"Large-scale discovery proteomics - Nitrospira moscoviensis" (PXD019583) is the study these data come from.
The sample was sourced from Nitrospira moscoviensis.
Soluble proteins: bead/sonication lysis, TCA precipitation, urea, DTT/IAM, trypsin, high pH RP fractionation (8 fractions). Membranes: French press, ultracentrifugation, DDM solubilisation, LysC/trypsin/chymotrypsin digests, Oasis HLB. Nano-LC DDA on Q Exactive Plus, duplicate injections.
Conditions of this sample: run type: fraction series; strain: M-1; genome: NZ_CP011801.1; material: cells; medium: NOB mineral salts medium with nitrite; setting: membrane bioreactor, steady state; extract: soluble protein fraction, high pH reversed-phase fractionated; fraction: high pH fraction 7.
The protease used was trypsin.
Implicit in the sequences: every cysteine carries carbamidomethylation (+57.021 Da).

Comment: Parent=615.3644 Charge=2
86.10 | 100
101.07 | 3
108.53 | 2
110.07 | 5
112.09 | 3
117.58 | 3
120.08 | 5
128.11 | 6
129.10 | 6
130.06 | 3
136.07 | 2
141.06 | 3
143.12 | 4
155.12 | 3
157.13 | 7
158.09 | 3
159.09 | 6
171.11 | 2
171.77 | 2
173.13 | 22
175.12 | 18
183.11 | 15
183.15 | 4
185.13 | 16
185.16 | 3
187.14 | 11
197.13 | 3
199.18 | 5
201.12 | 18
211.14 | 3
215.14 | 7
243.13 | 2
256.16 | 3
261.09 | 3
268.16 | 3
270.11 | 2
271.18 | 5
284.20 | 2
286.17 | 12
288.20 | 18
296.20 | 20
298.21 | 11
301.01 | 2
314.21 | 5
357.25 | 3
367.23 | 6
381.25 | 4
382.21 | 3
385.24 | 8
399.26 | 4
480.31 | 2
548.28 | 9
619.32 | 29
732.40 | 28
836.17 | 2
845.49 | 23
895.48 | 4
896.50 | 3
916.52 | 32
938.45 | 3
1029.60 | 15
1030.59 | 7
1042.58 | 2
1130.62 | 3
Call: VTIALLAMELR (99%)
Mods: none
Molecular formula: C55H100N14O15S
Calculated monoisotopic mass: 1228.7213 Da
Error: -5.8 ppm
Share of listed intensity explained: 81%
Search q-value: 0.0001
Source protein: Aspartokinase (lysC, A0A0K2GIY5)
Residues: 76-86
Measured neutral mass: 1228.714 Da
Order not shown by the fragments: V1-T2, M8-E9
Interpreted peaks:
86.10 | 100 = Imm-L/I
101.07 | 3 = unknown
108.53 | 2 = unknown
110.07 | 5 = unknown
112.09 | 3 = Imm-R-NH3
117.58 | 3 = unknown
120.08 | 5 = unknown
128.11 | 6 = unknown
129.10 | 6 = unknown
130.06 | 3 = unknown
136.07 | 2 = unknown
141.06 | 3 = unknown
143.12 | 4 = unknown
155.12 | 3 = unknown
157.13 | 7 = internal IA-CO
158.09 | 3 = y1-NH3
159.09 | 6 = unknown
171.11 | 2 = unknown
171.77 | 2 = unknown
173.13 | 22 = a2
175.12 | 18 = y1
183.11 | 15 = b2-H2O
183.15 | 4 = unknown
185.13 | 16 = internal IA
185.16 | 3 = unknown
187.14 | 11 = internal TI-CO
197.13 | 3 = internal TI-H2O
199.18 | 5 = unknown
201.12 | 18 = b2
211.14 | 3 = unknown
215.14 | 7 = internal TI
243.13 | 2 = internal EL
256.16 | 3 = unknown
261.09 | 3 = internal ME
268.16 | 3 = internal TIA-H2O
270.11 | 2 = unknown
271.18 | 5 = y2-NH3
284.20 | 2 = unknown
286.17 | 12 = internal TIA
288.20 | 18 = y2
296.20 | 20 = b3-H2O
298.21 | 11 = internal IAL
301.01 | 2 = unknown
314.21 | 5 = b3
357.25 | 3 = a4
367.23 | 6 = b4-H2O
381.25 | 4 = unknown
382.21 | 3 = unknown
385.24 | 8 = b4
399.26 | 4 = internal TIAL
480.31 | 2 = b5-H2O
548.28 | 9 = y4
619.32 | 29 = y5
732.40 | 28 = y6
836.17 | 2 = unknown
845.49 | 23 = y7
895.48 | 4 = unknown
896.50 | 3 = unknown
916.52 | 32 = y8
938.45 | 3 = unknown
1029.60 | 15 = y9
1030.59 | 7 = unknown
1042.58 | 2 = unknown
1130.62 | 3 = unknown